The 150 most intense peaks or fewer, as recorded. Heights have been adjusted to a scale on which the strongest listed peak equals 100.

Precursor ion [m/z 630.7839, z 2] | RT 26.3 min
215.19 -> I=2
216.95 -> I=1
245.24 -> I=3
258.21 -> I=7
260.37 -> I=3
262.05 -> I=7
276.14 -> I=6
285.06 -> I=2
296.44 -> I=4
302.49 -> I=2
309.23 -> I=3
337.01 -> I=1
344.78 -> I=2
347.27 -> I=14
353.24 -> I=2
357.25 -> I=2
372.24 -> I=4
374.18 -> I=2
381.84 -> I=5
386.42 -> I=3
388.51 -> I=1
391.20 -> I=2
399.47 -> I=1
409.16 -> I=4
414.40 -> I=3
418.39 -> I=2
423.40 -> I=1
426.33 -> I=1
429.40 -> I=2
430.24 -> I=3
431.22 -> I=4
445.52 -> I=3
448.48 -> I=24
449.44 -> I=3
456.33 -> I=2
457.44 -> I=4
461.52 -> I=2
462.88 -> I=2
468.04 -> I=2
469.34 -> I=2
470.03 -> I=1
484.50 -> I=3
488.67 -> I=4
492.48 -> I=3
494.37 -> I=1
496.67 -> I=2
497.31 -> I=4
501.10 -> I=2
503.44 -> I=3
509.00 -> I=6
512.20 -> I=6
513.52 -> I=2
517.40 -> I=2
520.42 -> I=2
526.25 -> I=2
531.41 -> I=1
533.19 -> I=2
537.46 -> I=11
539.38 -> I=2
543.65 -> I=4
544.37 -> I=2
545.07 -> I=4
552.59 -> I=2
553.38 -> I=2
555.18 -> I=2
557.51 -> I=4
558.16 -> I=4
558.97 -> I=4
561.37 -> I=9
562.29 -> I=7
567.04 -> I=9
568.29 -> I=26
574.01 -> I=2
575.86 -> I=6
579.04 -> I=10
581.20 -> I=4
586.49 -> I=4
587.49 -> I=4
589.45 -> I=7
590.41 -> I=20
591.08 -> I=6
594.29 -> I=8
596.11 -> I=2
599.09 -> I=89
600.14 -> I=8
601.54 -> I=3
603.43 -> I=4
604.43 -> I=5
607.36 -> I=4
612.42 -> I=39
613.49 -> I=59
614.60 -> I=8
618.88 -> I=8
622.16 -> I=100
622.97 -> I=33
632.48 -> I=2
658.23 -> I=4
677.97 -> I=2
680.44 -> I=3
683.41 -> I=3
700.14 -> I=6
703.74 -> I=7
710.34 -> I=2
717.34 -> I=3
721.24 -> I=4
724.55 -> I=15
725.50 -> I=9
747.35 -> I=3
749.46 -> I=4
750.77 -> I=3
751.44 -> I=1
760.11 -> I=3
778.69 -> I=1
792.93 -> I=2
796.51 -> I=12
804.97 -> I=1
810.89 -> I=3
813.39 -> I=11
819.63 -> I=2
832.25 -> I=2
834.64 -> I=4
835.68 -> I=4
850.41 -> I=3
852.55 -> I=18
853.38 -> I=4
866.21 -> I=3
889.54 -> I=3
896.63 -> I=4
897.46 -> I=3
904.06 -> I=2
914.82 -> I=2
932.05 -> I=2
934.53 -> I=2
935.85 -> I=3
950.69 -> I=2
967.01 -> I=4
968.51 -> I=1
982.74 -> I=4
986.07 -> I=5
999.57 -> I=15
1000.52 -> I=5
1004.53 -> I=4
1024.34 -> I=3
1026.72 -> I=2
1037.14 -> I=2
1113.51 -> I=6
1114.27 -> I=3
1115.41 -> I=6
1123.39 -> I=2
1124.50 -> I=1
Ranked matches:
#1 M[Oxidation]NM[Oxidation]QYLTAEK (prob. 99%)
Monoisotopic mass: 1259.5526 Da; Bonds covered: 6 of 9; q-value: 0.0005; Protein match: Sucrose phosphorylase (SAMN02745229_01878, A0A1M5Z0U6); Position in protein: 189-198; Neutral mass: 1259.553 Da; Order not fixed by the main ion series: M1-N2, A8-K10
Labelled peaks: 347.27: y3, 448.48: y4, 561.37: y5, 724.55: y6, 852.55: y7, 999.57: y8, 409.16: b3, 537.46: b4, 813.39: b6, 258.21: y2-18, 544.37: y5-17, 245.24: b2-17, 391.20: b3-18, 622.16: prec-18^2+, 449.44: y4 iso1, 725.50: y6 iso1, 853.38: y7 iso1, 1000.52: y8 iso1

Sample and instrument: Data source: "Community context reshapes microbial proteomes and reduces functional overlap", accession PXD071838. Protease used: trypsin. Acquired with CID fragmentation. Fragment masses are of low resolution, good to about 0.5 m/z.